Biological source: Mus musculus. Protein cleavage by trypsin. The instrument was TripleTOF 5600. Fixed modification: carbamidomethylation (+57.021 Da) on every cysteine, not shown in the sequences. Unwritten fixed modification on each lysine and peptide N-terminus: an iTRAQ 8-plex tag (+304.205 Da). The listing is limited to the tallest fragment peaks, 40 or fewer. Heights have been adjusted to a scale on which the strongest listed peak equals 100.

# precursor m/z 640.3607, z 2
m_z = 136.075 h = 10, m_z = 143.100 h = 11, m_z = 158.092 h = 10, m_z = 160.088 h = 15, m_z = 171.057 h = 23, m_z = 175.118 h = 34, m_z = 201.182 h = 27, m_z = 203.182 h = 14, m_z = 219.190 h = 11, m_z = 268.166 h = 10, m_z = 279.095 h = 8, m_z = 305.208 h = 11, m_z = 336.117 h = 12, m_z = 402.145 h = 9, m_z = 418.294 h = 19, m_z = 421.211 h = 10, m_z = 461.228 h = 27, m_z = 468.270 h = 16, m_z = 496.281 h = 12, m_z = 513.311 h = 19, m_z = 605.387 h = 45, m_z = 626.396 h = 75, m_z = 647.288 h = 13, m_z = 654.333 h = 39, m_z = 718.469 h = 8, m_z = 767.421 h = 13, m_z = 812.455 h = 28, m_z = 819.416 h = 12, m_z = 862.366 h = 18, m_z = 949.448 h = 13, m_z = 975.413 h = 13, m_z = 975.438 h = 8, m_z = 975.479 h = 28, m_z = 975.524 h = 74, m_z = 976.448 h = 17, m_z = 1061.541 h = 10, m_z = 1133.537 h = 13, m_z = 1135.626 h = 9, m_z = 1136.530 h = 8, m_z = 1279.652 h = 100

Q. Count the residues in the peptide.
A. The peptide has 9 residues.

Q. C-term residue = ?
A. R = arginine.

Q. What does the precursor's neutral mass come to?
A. 1278.707 Da, from (m/z − 1.00728) × 2.

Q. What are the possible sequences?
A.
#1 YADLPGIAR - good

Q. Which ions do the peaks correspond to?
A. y6 (626.396) | b3 (654.333) | y1 (175.118) | y8 (812.455) | y5 (513.311) | b1 (468.270) | b4 (767.421) | y5-NH3 (496.281) | whole tag (305.208) | int(LPG) (268.166) | y1-NH3 (158.092) | Y immonium (136.075)